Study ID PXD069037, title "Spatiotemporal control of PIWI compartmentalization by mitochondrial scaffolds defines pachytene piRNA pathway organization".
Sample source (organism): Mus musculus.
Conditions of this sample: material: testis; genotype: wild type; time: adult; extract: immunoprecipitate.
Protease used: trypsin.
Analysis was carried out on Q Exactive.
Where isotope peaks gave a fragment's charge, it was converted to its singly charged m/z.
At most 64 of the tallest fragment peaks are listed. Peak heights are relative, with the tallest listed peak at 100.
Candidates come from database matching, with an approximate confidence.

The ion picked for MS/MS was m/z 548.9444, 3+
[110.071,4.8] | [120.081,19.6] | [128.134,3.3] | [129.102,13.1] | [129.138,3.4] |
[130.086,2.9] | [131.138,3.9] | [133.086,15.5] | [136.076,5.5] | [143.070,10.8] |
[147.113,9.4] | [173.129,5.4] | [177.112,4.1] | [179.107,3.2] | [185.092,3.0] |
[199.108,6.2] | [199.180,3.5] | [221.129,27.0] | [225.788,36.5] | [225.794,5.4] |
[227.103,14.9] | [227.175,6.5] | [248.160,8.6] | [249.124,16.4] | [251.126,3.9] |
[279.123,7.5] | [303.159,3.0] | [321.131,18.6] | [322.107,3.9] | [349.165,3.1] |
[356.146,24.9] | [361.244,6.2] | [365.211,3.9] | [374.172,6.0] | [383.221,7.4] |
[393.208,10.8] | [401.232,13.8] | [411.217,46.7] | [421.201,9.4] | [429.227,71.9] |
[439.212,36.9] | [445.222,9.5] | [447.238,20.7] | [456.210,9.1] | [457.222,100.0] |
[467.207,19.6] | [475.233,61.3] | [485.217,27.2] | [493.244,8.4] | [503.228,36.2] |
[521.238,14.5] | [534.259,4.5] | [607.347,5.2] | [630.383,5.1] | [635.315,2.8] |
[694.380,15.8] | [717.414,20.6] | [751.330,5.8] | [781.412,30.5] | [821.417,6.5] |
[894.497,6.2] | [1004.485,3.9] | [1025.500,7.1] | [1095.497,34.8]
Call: TFFPEEISSM(ox)VLTK 0.99
Formula: C75H117N15O24S; Calculated monoisotopic mass: 1643.8117 Da; Matched intensity: 32%; Bonds covered: 9 of 13; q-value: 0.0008; Observed mass: 1643.811 Da
What each peak is: 120.081: F immonium, 129.102: y1-H2O+, 130.086: y1-NH3+, 147.113: y1+, 221.129: a2+, 248.160: y2+, 249.124: b2+, 322.107: internal SSM(ox), 356.146: internal PEE, 361.244: y3+, 374.172: internal FPE, 475.233: b4-H2O+, 493.244: b4+, 521.238: internal FFPE, 607.347: y5+, 630.383: y6-CH4SO+, 694.380: y6+, 717.414: y7-CH4SO+, 751.330: b6+, 781.412: y7+, 894.497: y8+